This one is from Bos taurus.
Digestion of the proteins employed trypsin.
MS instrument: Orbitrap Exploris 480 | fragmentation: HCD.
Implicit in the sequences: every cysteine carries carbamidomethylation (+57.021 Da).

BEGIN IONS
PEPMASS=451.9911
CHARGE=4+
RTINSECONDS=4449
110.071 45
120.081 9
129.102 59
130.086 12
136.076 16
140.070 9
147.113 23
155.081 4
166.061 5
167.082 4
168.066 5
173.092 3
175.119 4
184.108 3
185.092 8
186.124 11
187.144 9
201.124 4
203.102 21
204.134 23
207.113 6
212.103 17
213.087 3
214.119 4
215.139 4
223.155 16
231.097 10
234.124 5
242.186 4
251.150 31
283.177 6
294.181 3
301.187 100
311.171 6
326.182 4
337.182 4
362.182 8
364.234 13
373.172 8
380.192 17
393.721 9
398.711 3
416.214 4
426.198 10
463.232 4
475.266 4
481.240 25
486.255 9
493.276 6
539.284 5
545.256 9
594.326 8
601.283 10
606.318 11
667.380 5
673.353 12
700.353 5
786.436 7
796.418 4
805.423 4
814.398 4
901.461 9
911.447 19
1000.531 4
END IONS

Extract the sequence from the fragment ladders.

For precursor m/z 451.9911 and charge 4+: neutral mass 1803.935 Da.

y series from the C-terminal end, starting value H2O + H+ (19.018):
y1 147.113: +128.095 = K
y2 204.134: +57.021 = G
y3 301.187: +97.053 = P
y4 416.214: +115.027 = D
y5 545.256: +129.042 = E
y6 673.353: +128.097 = K
y7 786.436: +113.083 = L/I
y8 901.461: +115.025 = D
y9 1000.531: +99.070 = V
Interval from the last y ion to the full peptide (MH+): 804.41 = unidentified residues

b ions: N-terminus first, starting mass one proton (1.007):
b2 231.097: +230.090 = a gap consistent with E + T, or M + V
b4 481.240: +250.143 = a gap consistent with H + L/I
b5 594.326: +113.086 = L/I
b7 805.423: +211.097 = a gap consistent with N + P

Combined: [230.090 Da][250.143 Da]L[211.097 Da]VDLKEDPGK. These steps give only the mass of each gap. L stands for leucine or isoleucine, which have the same mass.

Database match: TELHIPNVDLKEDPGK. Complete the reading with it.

TE weighs 230.090, for the gap of 230.090.
LH weighs 250.143, for the gap of 250.143.
PN weighs 211.096, for the gap of 211.097.
Its calculated mass is 1803.937 Da, and the precursor gives 1803.935.

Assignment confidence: 0.99
Assignments: 147.113 is y1, 204.134 is y2, 301.187 is y3, 416.214 is y4, 545.256 is y5, 673.353 is y6, 337.182 is y6++, 786.436 is y7, 393.721 is y7++, 901.461 is y8, 1000.531 is y9, 606.318 is y11++, 231.097 is b2, 481.240 is b4, 594.326 is b5, 805.423 is b7, 129.102 is y1-H2O, 130.086 is y1-NH3, 186.124 is y2-H2O, 283.177 is y3-H2O, 213.087 is b2-H2O, 463.232 is b4-H2O, 203.102 is a2, 155.081 is PG internal, 184.108 is PN-CO internal, 212.103 is PN internal, 214.119 is NV internal, 223.155 is LH-CO internal, 242.186 is LK internal, 251.150 is LH internal, 311.171 is PNV internal, 362.182 is ELH-H2O internal, 364.234 is LHI internal, 373.172 is KED internal, 380.192 is ELH internal, 426.198 is PNVD internal, 486.255 is DLKE internal, 493.276 is ELHI internal, 539.284 is PNVDL internal, 667.380 is PNVDLK internal, 110.071 is imm H